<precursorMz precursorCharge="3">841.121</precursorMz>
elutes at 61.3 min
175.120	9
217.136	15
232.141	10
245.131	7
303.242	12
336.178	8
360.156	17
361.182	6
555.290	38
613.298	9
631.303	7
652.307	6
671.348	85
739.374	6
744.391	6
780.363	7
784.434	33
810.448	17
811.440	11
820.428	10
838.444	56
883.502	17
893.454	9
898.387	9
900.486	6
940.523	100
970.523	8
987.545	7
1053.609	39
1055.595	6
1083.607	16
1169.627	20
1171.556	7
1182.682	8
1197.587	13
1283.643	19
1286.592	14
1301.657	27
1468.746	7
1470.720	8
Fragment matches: 175.120: y1; 217.136: internal PF-CO; 232.141: y2; 245.131: internal PF; 336.178: y6++; 360.156: internal PFD; 361.182: y3; 555.290: b5; 671.348: y6; 739.374: b7; 744.391: internal PFDSK[Propionyl]L; 784.434: y7; 810.448: a8; 820.428: b8-H2O; 838.444: b8; 883.502: y8; 940.523: y9; 1053.609: y10; 1197.587: b11; 1468.746: b13
Shortlist:
#1 SRPVDPSVPFDSK[Propionyl]LGVIPNVEGR (confidence 90%)
Formula: C112H181N31O35 | Explained intensity: 70% | Backbone bonds with an ion: 12 of 22 | Protein: NADPH:adrenodoxin oxidoreductase, mitochondrial (FDXR, P22570) | Protein positions: 364-386 | Species: Homo sapiens | Measured neutral mass: 2520.341 Da

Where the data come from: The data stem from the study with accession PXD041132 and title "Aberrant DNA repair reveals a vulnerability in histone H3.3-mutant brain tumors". The sample under study is from Homo sapiens. Recorded for this sample: strain: U2OS; material: cells (histone gel bands from total extract). Digestion: trypsin. Acquisition details: instrument Q Exactive HF, fragmentation HCD.